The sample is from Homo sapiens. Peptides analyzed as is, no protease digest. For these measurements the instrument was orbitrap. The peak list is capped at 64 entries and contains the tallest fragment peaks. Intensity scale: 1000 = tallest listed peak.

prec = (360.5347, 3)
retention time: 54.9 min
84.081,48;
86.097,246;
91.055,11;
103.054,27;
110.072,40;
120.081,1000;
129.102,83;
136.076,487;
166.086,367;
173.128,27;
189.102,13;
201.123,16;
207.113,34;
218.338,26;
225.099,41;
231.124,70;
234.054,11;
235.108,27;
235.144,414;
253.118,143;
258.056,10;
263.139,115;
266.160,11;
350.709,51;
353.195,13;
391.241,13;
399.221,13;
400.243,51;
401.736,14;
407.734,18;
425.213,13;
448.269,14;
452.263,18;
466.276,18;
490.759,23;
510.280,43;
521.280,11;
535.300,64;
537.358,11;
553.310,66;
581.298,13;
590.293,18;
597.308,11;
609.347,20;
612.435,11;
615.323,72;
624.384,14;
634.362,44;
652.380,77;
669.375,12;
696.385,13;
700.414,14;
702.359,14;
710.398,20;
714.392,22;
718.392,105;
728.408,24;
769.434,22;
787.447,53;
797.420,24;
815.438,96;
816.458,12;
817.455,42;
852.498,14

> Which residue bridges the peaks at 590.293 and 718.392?
gap=128.099; residue=lysine (K); residue mass=128.095

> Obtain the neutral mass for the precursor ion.
That works out to 1078.582 Da: (m/z − 1.00728) × 3.

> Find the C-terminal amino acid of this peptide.
Phenylalanine, written F.

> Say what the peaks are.
ion	m/z
y1 +F	166.09
y2 +S	253.12
y5 +HSI	590.29
y6 +K	718.39
y7 +V	817.46
y8 2+ +Y	490.76
b2 +VY	263.14
b6	714.39
y2-H2O	235.11
b5-H2O	609.35
b6-H2O	696.39
a2	235.14
int SI-CO	173.13
int SI	201.12
int HS	225.10
int KH	266.16
int KHS	353.20
int HSIS	425.21
int VKHS	452.26
int KHSI	466.28
Imm-K-NH3	84.08
Imm-L/I	86.10
Imm-H	110.07
Imm-F	120.08
Imm-Y	136.08

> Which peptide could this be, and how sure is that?
VYVKHSISF
Conf.: 0.99

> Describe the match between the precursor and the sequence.
We calculate m/z 360.5343, so the error is +1.1 ppm.

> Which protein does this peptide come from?
AP-3 complex subunit mu-1 (AP3M1, Q9Y2T2), residues 274 to 282.

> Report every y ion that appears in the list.
y1, y2, y5, y6, y7 and y8.